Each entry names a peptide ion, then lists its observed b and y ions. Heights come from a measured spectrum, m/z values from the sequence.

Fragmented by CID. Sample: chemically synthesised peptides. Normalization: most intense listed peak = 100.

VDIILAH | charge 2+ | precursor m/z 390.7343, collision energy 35
156.077 17 y1
215.103 51 b2
227.114 6 y2
283.687 13 y5 2+
328.187 23 b3
340.198 38 y3
341.200 6 y6 2+
441.271 11 b4
453.282 57 y4
554.355 4 b5
566.366 100 y5
625.392 4 b6
681.393 15 y6

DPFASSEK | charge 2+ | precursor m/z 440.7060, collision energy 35
147.113 4 y1
213.087 41 b2
276.155 3 y2
334.666 54 y6 2+
360.155 46 b3
363.187 18 y3
383.193 36 y7 2+
431.193 97 b4
450.219 66 y4
518.225 7 b5
521.257 92 y5
605.257 58 b6
668.325 100 y6
734.299 4 b7

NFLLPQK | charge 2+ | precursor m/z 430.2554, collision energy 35
147.113 6 y1
262.119 38 b2
299.700 9 y5 2+
372.224 19 y3
373.234 11 y6 2+
375.203 21 b3
485.308 27 y4
488.287 10 b4
598.392 100 y5
713.398 5 b6
745.461 2 y6

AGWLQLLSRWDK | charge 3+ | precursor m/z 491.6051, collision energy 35
315.145 15 b3
346.180 8 y5 2+
402.722 5 y6 2+
428.229 7 b4
459.264 8 y7 2+
513.298 1 b9 2+
523.293 32 y8 2+
556.288 2 b5
579.835 69 y9 2+
663.851 2 b11 2+
669.372 2 b6
672.875 100 y10 2+
701.385 59 y11 2+
782.456 2 b7

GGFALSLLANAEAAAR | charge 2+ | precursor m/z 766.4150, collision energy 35
246.156 9 y2
317.193 15 y3
333.156 4 b4
388.230 28 y4
446.240 9 b5
517.273 27 y5
533.272 7 b6
588.310 21 y6
600.341 5 y12 2+
635.859 2 y13 2+
646.356 20 b7
702.353 83 y7
759.440 2 b8
773.390 100 y8
830.477 42 b9
886.474 76 y9
944.520 9 b10
999.558 25 y10
1015.557 20 b11
1086.590 36 y11
1144.600 27 b12
1199.674 8 y12
1215.637 20 b13
1270.711 2 y13
1286.674 22 b14
1357.711 16 b15